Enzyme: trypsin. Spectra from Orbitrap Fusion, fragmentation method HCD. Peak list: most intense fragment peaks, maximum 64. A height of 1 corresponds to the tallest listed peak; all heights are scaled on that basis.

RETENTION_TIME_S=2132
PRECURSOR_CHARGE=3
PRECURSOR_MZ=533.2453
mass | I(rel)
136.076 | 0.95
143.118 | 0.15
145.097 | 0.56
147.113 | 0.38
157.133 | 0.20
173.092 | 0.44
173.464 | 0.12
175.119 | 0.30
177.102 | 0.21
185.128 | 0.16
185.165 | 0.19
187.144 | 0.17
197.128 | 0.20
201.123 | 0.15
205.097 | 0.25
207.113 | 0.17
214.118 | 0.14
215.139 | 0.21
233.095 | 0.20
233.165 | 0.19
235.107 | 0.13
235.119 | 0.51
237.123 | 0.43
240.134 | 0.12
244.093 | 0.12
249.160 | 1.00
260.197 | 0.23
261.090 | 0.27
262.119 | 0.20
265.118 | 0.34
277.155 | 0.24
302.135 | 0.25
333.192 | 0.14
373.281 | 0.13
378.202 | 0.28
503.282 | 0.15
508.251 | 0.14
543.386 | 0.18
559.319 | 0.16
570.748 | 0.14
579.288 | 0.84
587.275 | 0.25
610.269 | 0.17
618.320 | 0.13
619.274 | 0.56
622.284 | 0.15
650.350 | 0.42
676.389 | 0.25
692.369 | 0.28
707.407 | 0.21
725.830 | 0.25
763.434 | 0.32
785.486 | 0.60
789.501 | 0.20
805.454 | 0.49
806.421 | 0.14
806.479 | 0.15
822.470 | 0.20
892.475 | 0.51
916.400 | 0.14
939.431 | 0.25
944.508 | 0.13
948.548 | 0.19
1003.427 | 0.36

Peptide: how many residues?
15 residues in total.

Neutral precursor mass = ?
1596.714 Da, from (m/z − 1.00728) × 3.

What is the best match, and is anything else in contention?
FGGVPHSGFGM(+15.99)GFER
Reliability: 99%

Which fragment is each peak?
619.27 (y11 2+); 1003.43 (y9); 175.12 (y1); 939.43 (y9-CH4SO); 205.10 (b2); 587.28 (y11-CH4SO 2+); 725.83 (y14 2+); 177.10 (a2); 262.12 (b3); 610.27 (y11-H2O 2+); 916.40 (y8); 508.25 (y4); 570.75 (y10 2+)

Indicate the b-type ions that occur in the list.
b2 and b3.